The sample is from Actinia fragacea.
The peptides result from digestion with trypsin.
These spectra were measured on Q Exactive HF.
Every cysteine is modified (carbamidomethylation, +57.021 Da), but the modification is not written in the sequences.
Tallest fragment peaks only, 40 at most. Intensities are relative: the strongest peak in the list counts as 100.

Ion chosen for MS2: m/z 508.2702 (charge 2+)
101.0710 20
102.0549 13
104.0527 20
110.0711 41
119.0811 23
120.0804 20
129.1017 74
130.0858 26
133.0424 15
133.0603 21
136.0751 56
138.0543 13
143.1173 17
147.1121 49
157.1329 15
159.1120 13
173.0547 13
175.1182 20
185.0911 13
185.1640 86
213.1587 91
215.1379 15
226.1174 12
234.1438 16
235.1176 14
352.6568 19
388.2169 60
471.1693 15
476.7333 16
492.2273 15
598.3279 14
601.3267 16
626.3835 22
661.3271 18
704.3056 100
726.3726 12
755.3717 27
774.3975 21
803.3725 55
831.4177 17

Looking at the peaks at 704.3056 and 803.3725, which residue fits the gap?
Subtraction gives 99.0669, which matches the residue mass of valine (V) (99.0684).

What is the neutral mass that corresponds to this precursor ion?
M = (m/z − 1.00728) × 2 = 1014.526 Da.

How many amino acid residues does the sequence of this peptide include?
A total of 9 residues.

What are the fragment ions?
y1 +K = 147.1121 | y2 +S = 234.1438 | y4 +EE = 492.2273 | y6 +PD = 704.3056 | y6++ = 352.6568 | y7 +V = 803.3725 | b2 +IV = 213.1587 | y1-H2O = 129.1017 | y1-NH3 = 130.0858 | a2 = 185.1640 | int. PDEE = 471.1693 | Imm-E = 102.0549

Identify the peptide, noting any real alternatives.
IVVPDEESK
Conf.: 0.99

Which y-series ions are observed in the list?
y1, y2, y4, y6 and y7.

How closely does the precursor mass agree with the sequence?
The theoretical value, m/z 508.2689, yields a relative error of +2.5 ppm.

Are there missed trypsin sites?
No.

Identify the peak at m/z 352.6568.
You are looking at y6++ at m/z 352.6568, which corresponds to the last 6 residues (PDEESK), charge 2+.